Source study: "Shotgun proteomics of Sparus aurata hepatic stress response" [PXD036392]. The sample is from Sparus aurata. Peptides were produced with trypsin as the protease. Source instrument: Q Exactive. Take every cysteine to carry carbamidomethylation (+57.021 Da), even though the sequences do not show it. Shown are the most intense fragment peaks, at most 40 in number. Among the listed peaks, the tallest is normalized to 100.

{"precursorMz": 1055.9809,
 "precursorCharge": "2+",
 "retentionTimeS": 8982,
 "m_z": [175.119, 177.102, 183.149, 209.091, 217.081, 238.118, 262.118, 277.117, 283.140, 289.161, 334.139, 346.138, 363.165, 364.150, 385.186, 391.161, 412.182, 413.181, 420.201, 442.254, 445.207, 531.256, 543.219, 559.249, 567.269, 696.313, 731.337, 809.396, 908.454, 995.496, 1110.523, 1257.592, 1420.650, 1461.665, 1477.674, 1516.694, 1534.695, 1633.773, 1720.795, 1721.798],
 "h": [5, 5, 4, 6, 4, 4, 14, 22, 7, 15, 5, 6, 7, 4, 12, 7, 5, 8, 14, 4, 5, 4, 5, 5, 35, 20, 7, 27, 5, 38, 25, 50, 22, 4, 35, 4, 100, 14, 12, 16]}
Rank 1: GGFESVGGYFDSVLEFMGGR (confidence 0.99)
PTMs: none; Formula: C95H135N23O30S; Calculated mass: 2109.9466 Da; Error: +0.3 ppm; Explained intensity: 85%; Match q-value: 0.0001; Source protein: Group XIIB secretory phospholipase A2-like protein (PLA2G12B, A0A671TP37); Observed mass: 2109.947 Da; Order taken from the database: G1-F3, S12-V13
What each peak is: {"175.119": "y1", "217.081": "int. ES", "262.118": "b3", "277.117": "int. FE", "289.161": "y3", "334.139": "int. GFE", "346.138": "int. FES-H2O", "363.165": "a4", "364.150": "int. FES", "391.161": "b4", "420.201": "y4", "559.249": "b6-H2O", "567.269": "y5", "696.313": "y6", "809.396": "y7", "995.496": "y9", "1110.523": "y10", "1257.592": "y11", "1420.650": "y12", "1477.674": "y13", "1516.694": "y14-H2O", "1534.695": "y14", "1633.773": "y15", "1720.795": "y16", "1721.798": "y16 iso1"}